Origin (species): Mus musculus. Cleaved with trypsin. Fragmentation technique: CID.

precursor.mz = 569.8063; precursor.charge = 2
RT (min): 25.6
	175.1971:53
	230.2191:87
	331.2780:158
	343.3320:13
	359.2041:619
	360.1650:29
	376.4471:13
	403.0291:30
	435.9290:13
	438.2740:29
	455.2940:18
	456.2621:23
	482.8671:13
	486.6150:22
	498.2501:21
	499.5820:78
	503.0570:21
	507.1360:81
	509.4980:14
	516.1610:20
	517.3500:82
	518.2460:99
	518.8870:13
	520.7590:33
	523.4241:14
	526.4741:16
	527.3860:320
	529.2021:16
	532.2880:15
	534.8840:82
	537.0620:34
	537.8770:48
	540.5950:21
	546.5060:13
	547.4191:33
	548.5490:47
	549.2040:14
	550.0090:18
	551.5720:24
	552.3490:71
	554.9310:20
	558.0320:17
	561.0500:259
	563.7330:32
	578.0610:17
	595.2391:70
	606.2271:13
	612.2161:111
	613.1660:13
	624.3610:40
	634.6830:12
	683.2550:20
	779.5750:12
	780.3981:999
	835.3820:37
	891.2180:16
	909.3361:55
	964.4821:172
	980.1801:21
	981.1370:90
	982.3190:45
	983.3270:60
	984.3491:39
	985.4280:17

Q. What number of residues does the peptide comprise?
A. 8 residues in total.

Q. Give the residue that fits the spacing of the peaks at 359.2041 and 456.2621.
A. Gap 97.0580: proline (P), residue mass 97.0528.

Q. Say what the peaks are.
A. [(780.3981, "y(7)"), (359.2041, "b(1)"), (456.2621, "b(2)"), (624.3610, "b(4)"), (964.4821, "b(7)")]

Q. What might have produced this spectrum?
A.
#1 (tmt)-EPAPPNER, 0.95

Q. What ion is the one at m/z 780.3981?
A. The signal at m/z 780.3981 is annotated y(7): the last 7 residues (PAPPNER), charge 1+.

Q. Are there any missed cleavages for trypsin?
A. None present.

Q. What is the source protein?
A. Endoplasmic reticulum mannosyl-oligosaccharide 1,2-alpha-mannosidase (Man1b1, A2AJ15), residues 201 to 208.